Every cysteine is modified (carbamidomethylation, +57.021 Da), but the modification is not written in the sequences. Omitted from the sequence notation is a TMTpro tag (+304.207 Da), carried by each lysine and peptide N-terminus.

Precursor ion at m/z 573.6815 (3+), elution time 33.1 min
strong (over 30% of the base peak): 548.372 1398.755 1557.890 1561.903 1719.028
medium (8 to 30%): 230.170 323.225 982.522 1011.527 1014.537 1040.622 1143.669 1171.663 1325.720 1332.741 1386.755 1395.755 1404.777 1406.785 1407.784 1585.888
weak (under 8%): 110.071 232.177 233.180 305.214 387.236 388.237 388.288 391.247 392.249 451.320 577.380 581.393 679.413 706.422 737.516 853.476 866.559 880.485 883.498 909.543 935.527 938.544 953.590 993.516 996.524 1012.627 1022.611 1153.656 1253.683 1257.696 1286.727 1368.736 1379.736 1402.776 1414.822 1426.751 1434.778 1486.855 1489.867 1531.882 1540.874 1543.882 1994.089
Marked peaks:
prec	1719.028
y2	548.372
b5	1171.663
b4	1040.622
a5	1143.669
y6	982.522
cleaved tag	305.214
y5	853.476
a4	1012.627
y1	451.320
b2	866.559
y3	679.413
b3	953.590
b1	737.516
b4-H2O	1022.611
b5-H2O	1153.656
Best match: KESSMPK
Confidence: 0.99
Lower-ranked matches: -
Elemental formula: C57[13C]21H134N12[15N]6O21S
Calculated mass: 1718.0218 Da
Precursor error: +0.5 ppm
Intensity explained: 27%
Bonds covered: 6 of 6
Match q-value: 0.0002
Protein match: Apoptotic chromatin condensation inducer in the nucleus (Acin1, E9PST5)
Taxon: Rattus norvegicus
Observed mass: 1718.023 Da
Residues the ladder does not order: none

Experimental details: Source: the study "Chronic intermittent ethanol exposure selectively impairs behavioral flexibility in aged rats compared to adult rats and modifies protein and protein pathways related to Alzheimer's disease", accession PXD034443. Origin (species): Rattus norvegicus. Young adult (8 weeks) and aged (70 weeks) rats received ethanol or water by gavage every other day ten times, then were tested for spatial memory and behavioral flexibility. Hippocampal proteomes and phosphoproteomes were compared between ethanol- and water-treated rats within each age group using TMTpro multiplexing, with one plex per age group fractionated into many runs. Conditions of this sample: material: hippocampus; time: aged (70 weeks old at start); tmt mix: ethanol gavage and water gavage rats; fraction: 11. Protein digestion was performed with trypsin. Analysis was carried out on Q Exactive HF.